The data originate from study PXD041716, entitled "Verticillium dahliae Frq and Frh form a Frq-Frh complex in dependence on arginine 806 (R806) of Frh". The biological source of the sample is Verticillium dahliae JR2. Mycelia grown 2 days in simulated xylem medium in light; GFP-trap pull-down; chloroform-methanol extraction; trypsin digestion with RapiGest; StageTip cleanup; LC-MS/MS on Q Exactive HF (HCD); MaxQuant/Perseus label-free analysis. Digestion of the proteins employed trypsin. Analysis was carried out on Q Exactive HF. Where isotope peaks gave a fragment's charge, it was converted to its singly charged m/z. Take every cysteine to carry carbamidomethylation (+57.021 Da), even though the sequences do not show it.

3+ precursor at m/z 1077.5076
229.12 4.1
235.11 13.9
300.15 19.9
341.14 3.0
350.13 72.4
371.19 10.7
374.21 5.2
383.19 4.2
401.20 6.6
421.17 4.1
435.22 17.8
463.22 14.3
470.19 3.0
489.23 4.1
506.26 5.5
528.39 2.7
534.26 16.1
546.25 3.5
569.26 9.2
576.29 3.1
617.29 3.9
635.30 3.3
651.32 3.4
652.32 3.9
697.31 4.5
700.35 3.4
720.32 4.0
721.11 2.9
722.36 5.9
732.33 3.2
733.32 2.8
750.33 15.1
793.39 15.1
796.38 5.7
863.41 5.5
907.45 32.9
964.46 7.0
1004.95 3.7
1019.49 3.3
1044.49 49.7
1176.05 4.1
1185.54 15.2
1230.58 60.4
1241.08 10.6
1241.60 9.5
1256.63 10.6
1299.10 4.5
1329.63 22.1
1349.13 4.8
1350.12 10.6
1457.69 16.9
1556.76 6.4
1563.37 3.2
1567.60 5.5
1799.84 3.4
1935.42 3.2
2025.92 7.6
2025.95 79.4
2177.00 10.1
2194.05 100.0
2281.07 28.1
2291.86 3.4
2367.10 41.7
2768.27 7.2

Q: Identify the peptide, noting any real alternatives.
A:
  YADLATDLSSPAPENEVQVWHNAANYQAR - 99%

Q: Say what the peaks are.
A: 229.12 [int DL]; 235.11 [b2]; 300.15 [int ADL]; 341.14 [int PEN]; 350.13 [b3]; 371.19 [int ADLA]; 374.21 [y3]; 401.20 [int DLAT]; 435.22 [a4]; 463.22 [b4]; 470.19 [int PENE]; 506.26 [a5]; 534.26 [b5]; 617.29 [b6-H2O]; 635.30 [b6]; 651.32 [y5]; 697.31 [int PENEVQ]; 722.36 [y6]; 732.33 [b7-H2O]; 750.33 [b7]; 793.39 [y7]; 863.41 [b8]; 907.45 [y8]; 1004.95 [y17-NH3(2+)]; 1019.49 [b10-H2O]; 1044.49 [y9]; 1176.05 [y21-NH3(2+)]; 1230.58 [y10]; 1241.08 [y22(2+)]; 1329.63 [y11]; 1349.13 [y24(2+)]; 1457.69 [y12]; 1556.76 [y13]; 1799.84 [y15]; 2025.95 [y17]; 2177.00 [y19-NH3]; 2194.05 [y19]; 2281.07 [y20]; 2768.27 [y25]

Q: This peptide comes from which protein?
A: pectinesterase (BJF96_g3780, A0AA45AN18), residues 122 to 150 (not unique: other genes encoding it, 1).

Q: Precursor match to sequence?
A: The m/z should be 1077.5094 in theory, so the error is -1.7 ppm.

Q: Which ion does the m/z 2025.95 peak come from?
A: m/z 2025.95 is assigned as y17, that is, the last 17 residues (PENEVQVWHNAANYQAR), charge 1+.

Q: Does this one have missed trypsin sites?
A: Missed cleavages: none.